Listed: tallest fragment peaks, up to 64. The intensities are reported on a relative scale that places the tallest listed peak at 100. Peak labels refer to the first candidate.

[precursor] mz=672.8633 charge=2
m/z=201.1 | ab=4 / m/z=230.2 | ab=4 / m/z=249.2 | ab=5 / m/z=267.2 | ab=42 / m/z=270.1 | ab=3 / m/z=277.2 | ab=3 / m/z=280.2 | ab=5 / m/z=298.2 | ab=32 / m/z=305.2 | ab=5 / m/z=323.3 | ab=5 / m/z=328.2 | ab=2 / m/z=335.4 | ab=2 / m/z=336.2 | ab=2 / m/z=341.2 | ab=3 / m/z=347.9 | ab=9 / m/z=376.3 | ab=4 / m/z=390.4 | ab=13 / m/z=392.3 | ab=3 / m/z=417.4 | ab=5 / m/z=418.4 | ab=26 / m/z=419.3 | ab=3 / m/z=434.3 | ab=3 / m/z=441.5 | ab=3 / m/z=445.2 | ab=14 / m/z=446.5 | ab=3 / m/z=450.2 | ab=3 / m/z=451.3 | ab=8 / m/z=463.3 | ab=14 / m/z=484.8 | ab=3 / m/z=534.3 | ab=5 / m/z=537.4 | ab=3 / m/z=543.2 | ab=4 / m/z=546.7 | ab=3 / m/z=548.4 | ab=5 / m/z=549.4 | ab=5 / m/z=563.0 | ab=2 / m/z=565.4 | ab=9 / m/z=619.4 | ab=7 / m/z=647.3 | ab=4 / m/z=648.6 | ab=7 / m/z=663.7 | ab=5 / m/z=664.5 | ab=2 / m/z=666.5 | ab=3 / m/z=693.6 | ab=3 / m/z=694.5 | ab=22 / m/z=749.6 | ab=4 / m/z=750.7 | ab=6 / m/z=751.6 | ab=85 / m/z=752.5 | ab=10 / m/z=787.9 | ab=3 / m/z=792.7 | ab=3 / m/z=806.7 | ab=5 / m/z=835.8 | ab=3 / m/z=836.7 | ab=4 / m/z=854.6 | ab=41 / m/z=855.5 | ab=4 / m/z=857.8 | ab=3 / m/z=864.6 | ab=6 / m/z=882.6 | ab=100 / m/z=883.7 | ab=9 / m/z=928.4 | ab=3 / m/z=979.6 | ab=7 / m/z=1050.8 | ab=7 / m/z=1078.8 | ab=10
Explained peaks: 249.2: y2-H2O+; 267.2: y2+; 390.4: a1+; 418.4: b1+; 419.3: b1+ isotope; 463.3: y4+; 537.4: a2+; 565.4: b2+; 666.5: a3+; 694.5: b3+; 751.6: b4+; 752.5: b4+ isotope; 854.6: a5+; 864.6: b5-H2O+; 882.6: b5+; 883.7: b5+ isotope; 979.6: b6+; 1078.8: b7+
Matches:
- (tmtpro)-IFEGMPVTF, 0.99
PTMs: a TMTpro tag on the N-terminus
Error: +0.0 ppm
Explained intensity: 64%
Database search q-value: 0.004
From protein: Palladin (PALLD, Q8WX93)
Protein positions: 1012-1020
Protein's organism: Homo sapiens
Order not fixed by the main ion series: T8-F9

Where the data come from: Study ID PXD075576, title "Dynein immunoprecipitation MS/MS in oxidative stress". organism=Homo sapiens. The protein sample was treated with trypsin for digestion. Fragmentation by HCD; spectra measured on Orbitrap Eclipse. The fragment scans are low resolution (about ±0.5 m/z).